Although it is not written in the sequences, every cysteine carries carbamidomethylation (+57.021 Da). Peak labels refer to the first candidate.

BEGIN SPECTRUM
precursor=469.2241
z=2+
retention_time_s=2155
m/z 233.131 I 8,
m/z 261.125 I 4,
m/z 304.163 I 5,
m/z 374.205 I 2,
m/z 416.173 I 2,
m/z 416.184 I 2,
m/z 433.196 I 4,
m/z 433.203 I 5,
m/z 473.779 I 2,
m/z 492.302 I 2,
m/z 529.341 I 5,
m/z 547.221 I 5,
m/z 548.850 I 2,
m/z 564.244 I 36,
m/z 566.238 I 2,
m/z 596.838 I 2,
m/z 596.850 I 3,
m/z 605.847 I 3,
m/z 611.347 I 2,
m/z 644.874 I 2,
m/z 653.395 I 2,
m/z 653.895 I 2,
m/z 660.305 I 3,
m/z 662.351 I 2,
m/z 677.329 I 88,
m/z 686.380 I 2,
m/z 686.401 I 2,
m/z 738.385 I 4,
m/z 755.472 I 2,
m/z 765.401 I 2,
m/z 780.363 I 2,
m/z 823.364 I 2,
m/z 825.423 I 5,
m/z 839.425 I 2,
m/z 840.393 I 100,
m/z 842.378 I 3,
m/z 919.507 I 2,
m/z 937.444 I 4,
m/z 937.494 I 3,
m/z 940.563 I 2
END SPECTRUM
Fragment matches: 304.163 (y2 +ER) | 433.203 (y3 +E) | 564.244 (y4 +M) | 677.329 (y5 +I) | 840.393 (y6 +Y) | 261.125 (b2 +PY) | 374.205 (b3 +I) | 416.173 (y3-NH3) | 547.221 (y4-NH3) | 660.305 (y5-NH3) | 823.364 (y6-NH3) | 233.131 (a2) | 937.444 (prec)
Sequences that fit:
1. PYIMEER [high, 99%]
PTMs: none; Formula: C41H64N10O13S; Precursor mass error: -4.1 ppm; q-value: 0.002; Source protein: ATP-dependent Clp protease proteolytic subunit (clpP, A0A3M7THA3); Protein's organism: Chryseobacterium nematophagum; Precursor neutral mass: 936.434 Da; Termini: one end was not made by the enzyme

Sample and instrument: The sample was sourced from Chryseobacterium nematophagum. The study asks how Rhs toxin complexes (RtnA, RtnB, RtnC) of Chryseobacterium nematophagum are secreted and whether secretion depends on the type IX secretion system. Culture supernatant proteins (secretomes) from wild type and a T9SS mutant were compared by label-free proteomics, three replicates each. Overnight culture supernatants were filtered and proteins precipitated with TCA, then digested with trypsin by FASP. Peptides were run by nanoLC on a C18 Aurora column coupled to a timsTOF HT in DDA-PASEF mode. Experimental condition: material: culture supernatant (secreted proteins); time: overnight culture; extract: TCA precipitation. The protein sample was treated with trypsin for digestion. Which instrument? timsTOF HT.